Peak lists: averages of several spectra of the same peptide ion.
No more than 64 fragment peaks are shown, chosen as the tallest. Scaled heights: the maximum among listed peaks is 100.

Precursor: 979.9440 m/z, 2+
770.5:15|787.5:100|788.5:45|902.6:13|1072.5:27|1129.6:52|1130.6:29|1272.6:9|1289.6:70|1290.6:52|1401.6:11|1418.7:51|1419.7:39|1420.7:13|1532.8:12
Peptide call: AIN[+0.9840]GALEC[+57.0215]GGNNPAQMNAR
Confidence: 60%
Lower-ranked matches: AINGALEC[+57.0215]GGNNPAQMN[+0.9840]AR [10%]; AINGALEC[+57.0215]GGNN[+0.9840]PAQMNAR [10%]; AINGALEC[+57.0215]GGNNPAQ[+0.9840]MNAR [5%]
Too few site-determining ions to place the modification firmly.
Protein match: Endochitinase B (CHIB, P29023)
Residues: 242-260
Annotated peaks for the first candidate: 787.5 [y7], 1289.6 [y12], 1129.6 [y11], 1290.6 [y12 M+1], 1418.7 [y13], 788.5 [y7 M+1], 1419.7 [y13 M+1], 1130.6 [y11 M+1], 1072.5 [y10], 770.5 [y7-NH3], 1401.6 [y13-NH3], 1272.6 [y12-NH3]

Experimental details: The biological material was derived from Zea mays. Frag. method: HCD. Fragments were measured at unit resolution, so match them within 0.5 m/z.